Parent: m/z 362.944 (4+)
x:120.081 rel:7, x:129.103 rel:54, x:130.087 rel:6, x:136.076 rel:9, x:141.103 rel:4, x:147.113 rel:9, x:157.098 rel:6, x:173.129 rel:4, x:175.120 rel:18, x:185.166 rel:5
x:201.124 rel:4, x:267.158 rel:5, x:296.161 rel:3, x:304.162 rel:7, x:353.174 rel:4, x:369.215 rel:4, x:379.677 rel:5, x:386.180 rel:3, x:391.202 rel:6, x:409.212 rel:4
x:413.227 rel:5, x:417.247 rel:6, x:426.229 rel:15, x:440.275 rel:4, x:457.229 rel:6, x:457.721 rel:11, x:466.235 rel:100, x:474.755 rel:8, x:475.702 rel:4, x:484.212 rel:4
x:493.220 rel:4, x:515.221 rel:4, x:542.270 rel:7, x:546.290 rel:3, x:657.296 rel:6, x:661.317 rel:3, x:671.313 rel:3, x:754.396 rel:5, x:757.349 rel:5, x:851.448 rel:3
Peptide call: KKGTYLTDETHR (very strong)
Mods: none
Molecular formula: C62H101N19O21
Calculated mass: 1447.7419 Da
Intensity explained: 28%
Bonds covered: 6 of 11
Protein match: Membrane cofactor protein (CD46, P15529)
Residues: 374-385
Taxon: Homo sapiens
Neutral mass: 1447.747 Da
Assigned peaks:
x:120.081 rel:7 annotation:?, x:129.103 rel:54 annotation:b2²⁺, x:130.087 rel:6 annotation:?, x:136.076 rel:9 annotation:imm Y, x:141.103 rel:4 annotation:?, x:147.113 rel:9 annotation:?, x:157.098 rel:6 annotation:?, x:173.129 rel:4 annotation:?, x:175.120 rel:18 annotation:y1, x:185.166 rel:5 annotation:?
x:201.124 rel:4 annotation:?, x:267.158 rel:5 annotation:?, x:296.161 rel:3 annotation:?, x:304.162 rel:7 annotation:?, x:353.174 rel:4 annotation:?, x:369.215 rel:4 annotation:?, x:379.677 rel:5 annotation:y6²⁺, x:386.180 rel:3 annotation:?, x:391.202 rel:6 annotation:?, x:409.212 rel:4 annotation:?
x:413.227 rel:5 annotation:y3, x:417.247 rel:6 annotation:?, x:426.229 rel:15 annotation:?, x:440.275 rel:4 annotation:?, x:457.229 rel:6 annotation:?, x:457.721 rel:11 annotation:?, x:466.235 rel:100 annotation:?, x:474.755 rel:8 annotation:?, x:475.702 rel:4 annotation:?, x:484.212 rel:4 annotation:?
x:493.220 rel:4 annotation:?, x:515.221 rel:4 annotation:?, x:542.270 rel:7 annotation:y4, x:546.290 rel:3 annotation:?, x:657.296 rel:6 annotation:y5, x:661.317 rel:3 annotation:?, x:671.313 rel:3 annotation:?, x:754.396 rel:5 annotation:?, x:757.349 rel:5 annotation:?, x:851.448 rel:3 annotation:?

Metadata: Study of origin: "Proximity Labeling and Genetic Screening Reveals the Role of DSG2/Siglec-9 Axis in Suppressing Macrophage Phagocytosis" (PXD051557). Species: Homo sapiens. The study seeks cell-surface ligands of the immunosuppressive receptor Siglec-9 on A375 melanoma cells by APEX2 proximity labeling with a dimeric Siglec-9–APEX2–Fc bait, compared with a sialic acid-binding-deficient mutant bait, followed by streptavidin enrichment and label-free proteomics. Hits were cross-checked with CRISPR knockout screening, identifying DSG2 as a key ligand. Sample conditions: strain: A375 melanoma cell line; material: cells; extract: streptavidin enrichment of biotinylated proteins. Protease: trypsin. Instrument used: Q Exactive. Fragmentation used: HCD.